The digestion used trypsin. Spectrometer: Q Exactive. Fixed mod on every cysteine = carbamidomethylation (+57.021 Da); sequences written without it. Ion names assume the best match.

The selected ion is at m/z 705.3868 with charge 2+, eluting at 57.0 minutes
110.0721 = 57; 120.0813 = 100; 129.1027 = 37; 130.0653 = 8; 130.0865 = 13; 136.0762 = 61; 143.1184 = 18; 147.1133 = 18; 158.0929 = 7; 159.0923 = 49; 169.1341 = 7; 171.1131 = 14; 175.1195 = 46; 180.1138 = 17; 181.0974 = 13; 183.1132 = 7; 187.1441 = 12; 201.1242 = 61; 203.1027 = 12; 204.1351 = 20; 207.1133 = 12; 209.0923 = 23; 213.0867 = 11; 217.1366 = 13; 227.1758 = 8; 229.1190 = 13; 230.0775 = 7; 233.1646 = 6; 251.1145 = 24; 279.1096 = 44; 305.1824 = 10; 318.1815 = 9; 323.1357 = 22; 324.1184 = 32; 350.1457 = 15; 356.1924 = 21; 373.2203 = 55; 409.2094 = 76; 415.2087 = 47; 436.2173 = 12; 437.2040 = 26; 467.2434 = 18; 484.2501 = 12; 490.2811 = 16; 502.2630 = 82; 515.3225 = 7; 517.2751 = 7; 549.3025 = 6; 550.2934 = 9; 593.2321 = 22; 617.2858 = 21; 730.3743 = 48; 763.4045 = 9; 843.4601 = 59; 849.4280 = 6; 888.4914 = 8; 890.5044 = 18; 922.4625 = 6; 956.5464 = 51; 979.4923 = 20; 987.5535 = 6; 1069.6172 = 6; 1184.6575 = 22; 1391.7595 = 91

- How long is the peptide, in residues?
  It has 12 residues.

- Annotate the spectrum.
  y1-NH3 (158.0929), y1 (175.1195), b2-NH3 (209.0923), b3-H2O (323.1357), b3-NH3 (324.1184), y3-NH3 (356.1924), y3 (373.2203), b4-H2O (436.2173), b4-NH3 (437.2040), y4-H2O (484.2501), y4 (502.2630), b5-H2O (549.3025), b5-NH3 (550.2934), y5 (617.2858), y6 (730.3743), y7 (843.4601), b8-H2O (890.5044), y8 (956.5464), y10 (1184.6575)

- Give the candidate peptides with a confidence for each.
  QPDILLLDEPTR
Confidence in the match: 0.99
Close rivals: none close

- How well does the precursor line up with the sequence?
  The calculated m/z equals 705.3854; accordingly, the error equals +2.0 ppm.

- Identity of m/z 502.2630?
  m/z 502.2630 is assigned as y4, that is, the last 4 residues (EPTR), charge 1+.